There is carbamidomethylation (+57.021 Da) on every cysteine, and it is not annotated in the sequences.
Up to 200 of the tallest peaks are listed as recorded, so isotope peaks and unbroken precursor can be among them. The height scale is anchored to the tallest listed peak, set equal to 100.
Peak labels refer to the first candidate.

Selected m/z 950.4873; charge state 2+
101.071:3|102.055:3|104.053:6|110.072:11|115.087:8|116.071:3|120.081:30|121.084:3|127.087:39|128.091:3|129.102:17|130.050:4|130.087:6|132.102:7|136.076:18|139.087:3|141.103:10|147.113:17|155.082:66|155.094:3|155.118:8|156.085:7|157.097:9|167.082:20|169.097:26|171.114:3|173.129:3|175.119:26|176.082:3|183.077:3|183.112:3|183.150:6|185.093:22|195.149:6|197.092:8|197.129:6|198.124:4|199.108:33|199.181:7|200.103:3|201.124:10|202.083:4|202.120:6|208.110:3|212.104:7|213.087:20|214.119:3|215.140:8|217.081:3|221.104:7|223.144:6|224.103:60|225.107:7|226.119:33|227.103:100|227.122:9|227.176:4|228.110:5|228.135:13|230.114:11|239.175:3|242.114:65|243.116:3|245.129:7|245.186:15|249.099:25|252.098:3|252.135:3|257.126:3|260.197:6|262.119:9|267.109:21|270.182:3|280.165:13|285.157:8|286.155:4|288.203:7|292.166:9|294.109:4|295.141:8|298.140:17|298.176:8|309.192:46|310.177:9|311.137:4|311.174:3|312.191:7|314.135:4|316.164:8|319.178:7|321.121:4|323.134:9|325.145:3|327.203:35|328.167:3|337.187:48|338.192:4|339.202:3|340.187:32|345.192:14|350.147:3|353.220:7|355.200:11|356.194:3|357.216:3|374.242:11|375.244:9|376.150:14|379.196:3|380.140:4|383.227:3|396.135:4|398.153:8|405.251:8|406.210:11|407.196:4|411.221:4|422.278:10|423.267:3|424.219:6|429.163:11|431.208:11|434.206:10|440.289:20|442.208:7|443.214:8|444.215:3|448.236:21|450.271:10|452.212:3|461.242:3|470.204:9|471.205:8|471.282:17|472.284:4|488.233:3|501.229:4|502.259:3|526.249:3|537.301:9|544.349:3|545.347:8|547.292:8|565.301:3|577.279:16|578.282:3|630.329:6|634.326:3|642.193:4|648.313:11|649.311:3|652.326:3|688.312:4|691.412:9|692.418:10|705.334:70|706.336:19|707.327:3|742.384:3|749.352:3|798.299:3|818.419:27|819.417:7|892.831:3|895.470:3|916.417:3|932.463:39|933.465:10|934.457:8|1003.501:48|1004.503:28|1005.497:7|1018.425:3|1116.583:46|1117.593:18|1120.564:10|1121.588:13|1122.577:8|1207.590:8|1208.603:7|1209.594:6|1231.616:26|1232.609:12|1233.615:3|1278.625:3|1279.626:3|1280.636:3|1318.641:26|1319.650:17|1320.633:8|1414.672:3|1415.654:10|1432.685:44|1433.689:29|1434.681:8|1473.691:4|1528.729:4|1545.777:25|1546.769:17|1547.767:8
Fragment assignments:
ion	m/z
immonium E	102.055
a2	127.087
a2 isotope	128.091
b2	155.082
b2 isotope	156.085
internal PS-CO	157.097
internal PS-H2O	167.082
internal LG	171.114
internal SI-CO	173.129
y1	175.119
internal SI-H2O	183.112
internal PS	185.093
internal IL-CO	199.181
internal SI	201.124
internal NS	202.083
a3	214.119
b3-H2O	224.103
b3-H2O isotope	225.107
internal IL	227.176
internal LN	228.135
b3	242.114
b3 isotope	243.116
internal PSI-H2O	280.165
internal NLG	285.157
y2	288.203
internal PSI	298.176
a4	327.203
b4-H2O	337.187
b4-H2O isotope	338.192
b4	355.200
internal ANLG	356.194
y3-NH3	431.208
y3	448.236
b5-H2O	450.271
y9++	502.259
b6-NH3	565.301
y4	577.279
y4 isotope	578.282
y5	648.313
y5 isotope	649.311
b7-NH3	652.326
y6-NH3	688.312
y6	705.334
y6 isotope	706.336
y7	818.419
y7 isotope	819.417
y8	932.463
y8 isotope	933.465
y9	1003.501
y9 isotope	1004.503
y10	1116.583
y10 isotope	1117.593
y11	1231.616
y11 isotope	1232.609
y11 2nd isotope	1233.615
y12	1318.641
y12 isotope	1319.650
y13-H2O	1414.672
y13-NH3	1415.654
y13	1432.685
y13 isotope	1433.689
y13 2nd isotope	1434.681
y14-NH3	1528.729
y14	1545.777
y14 isotope	1546.769
y14 2nd isotope	1547.767
Peptide call: GPSILNSDLANLGAECLR 0.99
Modifications: only the fixed ones; Formula: C79H134N24O28S; Monoisotopic mass: 1898.9520 Da; Precursor mass error: +4.2 ppm; Bonds covered: 16 of 17; Source protein: Ribulose-phosphate 3-epimerase (RPE, Q96AT9); Neutral mass: 1898.960 Da

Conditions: Species sampled: Homo sapiens. Recorded for this sample: material: primary macrophages; treatment: influenza A virus infection (H3N2 Udorn); time: 6 h; extract: phosphopeptide enrichment (iron affinity); method: Q Exactive positive DDA top10 HCD, 110 min gradient. Peptide fragmentation: HCD.